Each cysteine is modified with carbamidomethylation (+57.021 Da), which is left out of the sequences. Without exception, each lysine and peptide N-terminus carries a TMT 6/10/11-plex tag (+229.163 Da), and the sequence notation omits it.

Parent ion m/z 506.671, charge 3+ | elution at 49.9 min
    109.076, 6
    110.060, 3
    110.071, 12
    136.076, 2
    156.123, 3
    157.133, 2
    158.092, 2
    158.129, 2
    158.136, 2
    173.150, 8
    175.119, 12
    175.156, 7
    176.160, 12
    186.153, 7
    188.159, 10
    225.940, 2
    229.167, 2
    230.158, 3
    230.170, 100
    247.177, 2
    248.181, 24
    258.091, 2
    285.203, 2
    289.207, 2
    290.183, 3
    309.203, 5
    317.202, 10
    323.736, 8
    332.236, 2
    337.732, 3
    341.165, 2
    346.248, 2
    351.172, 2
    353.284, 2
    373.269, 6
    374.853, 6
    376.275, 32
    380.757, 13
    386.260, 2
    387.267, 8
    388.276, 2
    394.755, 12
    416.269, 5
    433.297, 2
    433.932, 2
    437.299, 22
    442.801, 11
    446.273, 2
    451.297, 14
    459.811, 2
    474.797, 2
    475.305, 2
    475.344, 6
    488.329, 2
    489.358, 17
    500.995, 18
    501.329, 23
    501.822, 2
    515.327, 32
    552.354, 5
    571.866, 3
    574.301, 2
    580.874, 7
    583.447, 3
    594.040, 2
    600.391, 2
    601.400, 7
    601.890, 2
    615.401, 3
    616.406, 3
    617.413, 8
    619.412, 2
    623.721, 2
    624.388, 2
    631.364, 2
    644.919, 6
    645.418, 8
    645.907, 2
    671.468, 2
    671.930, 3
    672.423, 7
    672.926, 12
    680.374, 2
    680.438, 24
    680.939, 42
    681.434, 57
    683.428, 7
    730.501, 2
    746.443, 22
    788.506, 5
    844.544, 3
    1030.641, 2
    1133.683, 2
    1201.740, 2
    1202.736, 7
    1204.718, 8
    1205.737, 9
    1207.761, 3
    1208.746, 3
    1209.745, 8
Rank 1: SKNLQIK, firm, 99%
PTMs: only the fixed ones; Elemental formula: C60[13C]12H127N14[15N]3O17; Calculated mass: 1516.9909 Da; Bonds covered: 6 of 6; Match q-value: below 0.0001; Taxon: Mus musculus; Precursor neutral mass: 1516.991 Da
Ion assignments: tag ion 230.170, b5²⁺ 515.327, y1 376.275, prec-NH3³⁺ M+1 501.329, prec-NH3³⁺ 500.995, y2 489.358, b4²⁺ 451.297, b3²⁺ 394.755, b1 317.202, y3 617.413, y6²⁺ 601.400, b3 788.506, b2²⁺ 337.732, y5 844.544, b6²⁺ 571.866, y4 730.501, y3-NH3 600.391, a1 289.207

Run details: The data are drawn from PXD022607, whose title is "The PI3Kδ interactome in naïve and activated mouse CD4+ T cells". Organism(s): Mus musculus. Recorded for this sample: material: CD4+ T cell blasts; extract: streptavidin affinity purification; mixed: p110δ-AviTag vs control pull-down, unstimulated vs TCR-stimulated. Proteolysis: trypsin. Instrument and fragmentation method: Q Exactive Plus, HCD.